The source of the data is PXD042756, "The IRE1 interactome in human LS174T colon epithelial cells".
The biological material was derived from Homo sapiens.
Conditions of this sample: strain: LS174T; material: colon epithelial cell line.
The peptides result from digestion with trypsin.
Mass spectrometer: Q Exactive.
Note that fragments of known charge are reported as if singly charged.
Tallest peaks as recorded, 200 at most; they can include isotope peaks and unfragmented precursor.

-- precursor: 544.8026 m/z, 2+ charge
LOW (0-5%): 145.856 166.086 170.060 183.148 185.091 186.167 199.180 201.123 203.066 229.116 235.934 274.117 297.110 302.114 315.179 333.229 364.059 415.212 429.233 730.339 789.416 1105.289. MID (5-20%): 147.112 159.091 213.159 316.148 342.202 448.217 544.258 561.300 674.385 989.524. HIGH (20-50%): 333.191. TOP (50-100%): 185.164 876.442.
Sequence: VISDILDWK (very strong, 99%)
Mods: none; Formula: C51H81N11O15; Monoisotopic mass: 1087.5914 Da; Mass error: -0.7 ppm; Cleavages seen: 8 of 8; Protein's organism: Homo sapiens; Measured neutral mass: 1087.591 Da; Order not shown by the fragments: none
Peak identities: 147.11 [y1+], 159.09 [imm W], 185.16 [a2+], 186.17 [a2+ iso1], 201.12 [IS internal], 203.07 [SD internal], 213.16 [b2+], 229.12 [DI internal], 274.12 [DW-CO internal], 302.11 [DW internal], 315.18 [y2-H2O+], 316.15 [ISD internal], 333.19 [y2+], 342.20 [DIL internal], 415.21 [b4+], 429.23 [ISDI internal], 448.22 [y3+], 561.30 [y4+], 674.39 [y5+], 789.42 [y6+], 876.44 [y7+], 989.52 [y8+]